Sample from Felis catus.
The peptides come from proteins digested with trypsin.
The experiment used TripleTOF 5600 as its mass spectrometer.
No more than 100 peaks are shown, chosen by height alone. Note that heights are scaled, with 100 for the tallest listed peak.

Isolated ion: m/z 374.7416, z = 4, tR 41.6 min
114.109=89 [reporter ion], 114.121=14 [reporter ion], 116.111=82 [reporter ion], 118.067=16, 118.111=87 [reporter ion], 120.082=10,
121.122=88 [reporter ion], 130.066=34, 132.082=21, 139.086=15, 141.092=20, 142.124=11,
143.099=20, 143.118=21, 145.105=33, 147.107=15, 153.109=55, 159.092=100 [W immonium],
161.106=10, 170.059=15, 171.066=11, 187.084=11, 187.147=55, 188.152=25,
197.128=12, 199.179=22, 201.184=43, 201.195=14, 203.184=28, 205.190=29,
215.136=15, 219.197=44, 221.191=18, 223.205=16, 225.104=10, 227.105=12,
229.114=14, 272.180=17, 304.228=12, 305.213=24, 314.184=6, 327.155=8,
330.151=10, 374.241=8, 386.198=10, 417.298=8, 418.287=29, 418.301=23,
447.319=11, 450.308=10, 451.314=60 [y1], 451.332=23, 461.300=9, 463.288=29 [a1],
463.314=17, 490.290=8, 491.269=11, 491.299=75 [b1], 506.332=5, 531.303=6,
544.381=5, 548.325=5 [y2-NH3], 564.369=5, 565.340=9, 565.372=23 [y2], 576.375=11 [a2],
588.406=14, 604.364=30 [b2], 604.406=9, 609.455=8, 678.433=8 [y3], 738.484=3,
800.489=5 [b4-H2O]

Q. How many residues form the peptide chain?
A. Its length is 7 residues.

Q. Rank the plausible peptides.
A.
#1 (itraq8)-WLITLNK(itraq8) | good

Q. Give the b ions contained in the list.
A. b1 and b2.

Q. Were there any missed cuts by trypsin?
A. None.